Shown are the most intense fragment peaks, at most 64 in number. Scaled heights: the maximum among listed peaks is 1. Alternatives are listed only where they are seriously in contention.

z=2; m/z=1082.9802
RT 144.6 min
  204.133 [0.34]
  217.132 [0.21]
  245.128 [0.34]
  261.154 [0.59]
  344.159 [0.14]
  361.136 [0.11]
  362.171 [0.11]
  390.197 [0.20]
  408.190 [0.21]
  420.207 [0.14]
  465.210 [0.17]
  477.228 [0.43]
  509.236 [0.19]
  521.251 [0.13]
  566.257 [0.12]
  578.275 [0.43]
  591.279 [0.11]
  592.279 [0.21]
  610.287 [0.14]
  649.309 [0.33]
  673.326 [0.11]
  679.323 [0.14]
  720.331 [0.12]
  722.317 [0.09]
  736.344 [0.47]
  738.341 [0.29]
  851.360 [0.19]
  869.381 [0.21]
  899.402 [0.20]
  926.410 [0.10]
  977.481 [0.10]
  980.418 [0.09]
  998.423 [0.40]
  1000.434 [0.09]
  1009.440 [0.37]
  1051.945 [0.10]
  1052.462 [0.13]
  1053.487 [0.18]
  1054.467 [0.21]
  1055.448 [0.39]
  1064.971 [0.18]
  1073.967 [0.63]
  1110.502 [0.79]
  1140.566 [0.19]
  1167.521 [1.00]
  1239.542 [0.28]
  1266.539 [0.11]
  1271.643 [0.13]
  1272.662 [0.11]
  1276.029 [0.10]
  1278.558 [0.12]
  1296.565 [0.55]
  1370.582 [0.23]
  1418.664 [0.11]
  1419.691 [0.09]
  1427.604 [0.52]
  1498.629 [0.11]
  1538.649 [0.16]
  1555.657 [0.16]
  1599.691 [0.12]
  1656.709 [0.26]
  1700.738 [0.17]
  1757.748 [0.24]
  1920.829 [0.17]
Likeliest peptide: FPYTTQMEGPNYSATSEGK(+57.02) (favoured)
What each peak is:
204.133  y1
261.154  y2
390.197  y3
477.228  y4
578.275  y5
649.309  y6
736.344  y7
899.402  y8
1110.502  y10
1167.521  y11
1296.565  y12
1427.604  y13
1555.657  y14
1656.709  y15
1757.748  y16
1920.829  y17
1009.440  y18++
245.128  b2
408.190  b3
509.236  b4
610.287  b5
738.341  b6
869.381  b7
998.423  b8
1055.448  b9
1266.539  b11
1278.558  y12-H2O
1538.649  y14-NH3
1000.434  y18-H2O++
592.279  b5-H2O
720.331  b6-H2O
980.418  b8-H2O
1498.629  b13-H2O
217.132  a2
1073.967  precursor-H2O++
344.159  internal PYT-H2O
362.171  internal PYT
591.279  internal PYTTQ
722.317  internal PYTTQM

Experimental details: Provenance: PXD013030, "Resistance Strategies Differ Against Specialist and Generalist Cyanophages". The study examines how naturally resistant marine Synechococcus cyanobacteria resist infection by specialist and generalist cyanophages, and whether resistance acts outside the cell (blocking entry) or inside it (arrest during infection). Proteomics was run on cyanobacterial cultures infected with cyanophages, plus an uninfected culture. Conditions of this sample: organism: Synechococcus; treatment: cyanophage infection. Digestion was done with trypsin. Spectra from Q Exactive, fragmentation method HCD.